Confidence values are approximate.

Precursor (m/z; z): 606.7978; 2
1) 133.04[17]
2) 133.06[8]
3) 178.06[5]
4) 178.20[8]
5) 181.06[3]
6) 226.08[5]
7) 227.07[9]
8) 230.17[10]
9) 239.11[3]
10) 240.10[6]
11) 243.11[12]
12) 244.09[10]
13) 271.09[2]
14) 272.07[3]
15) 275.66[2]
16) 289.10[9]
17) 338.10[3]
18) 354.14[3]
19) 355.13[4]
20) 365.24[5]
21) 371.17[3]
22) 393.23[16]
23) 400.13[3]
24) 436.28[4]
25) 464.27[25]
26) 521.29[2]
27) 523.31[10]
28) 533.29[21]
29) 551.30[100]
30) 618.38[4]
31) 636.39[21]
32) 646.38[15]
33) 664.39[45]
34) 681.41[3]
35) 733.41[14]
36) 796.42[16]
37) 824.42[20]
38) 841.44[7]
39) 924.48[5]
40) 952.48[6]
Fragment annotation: 133.06 (y1); 393.23 (b1); 464.27 (b2); 551.30 (b3); 664.39 (b4); 824.42 (b5); 952.48 (b6); 243.11 (y2-H2O); 244.09 (y2-NH3); 371.17 (y3-H2O); 533.29 (b3-H2O); 646.38 (b4-H2O); 365.24 (a1); 436.28 (a2); 523.31 (a3); 636.39 (a4); 796.42 (a5); 924.48 (a6); 289.10 (int(C[Carbamidomethyl]Q)); 133.04 (Imm-C(cam)); 230.17 (tag ion)
Best match: [TMT6plex]-YASIC[Carbamidomethyl]QQN - very strong
Modified residues: a TMT 6/10/11-plex tag on the N-terminus and carbamidomethylation on C5
Formula: C48[13C]4H82N13[15N]O17S
Error: +0.2 ppm
Matched intensity: 81%
Bond coverage: 7 of 7
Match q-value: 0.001
Neutral mass: 1211.581 Da
Specificity: one end was not made by the enzyme

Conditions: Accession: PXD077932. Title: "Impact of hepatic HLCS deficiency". The biological source of the sample is Mus musculus. Liver lysed in 8 M urea/TEAB, digested with LysC and trypsin, TMT 10-plex labelled, basic pH reverse-phase fractionation into 24 fractions, each run 2 h on Easy nLC 1200 with Orbitrap Fusion Lumos, HCD MS2. The proteins had been digested by trypsin. The spectra come from Orbitrap Fusion Lumos, and fragmentation was by HCD.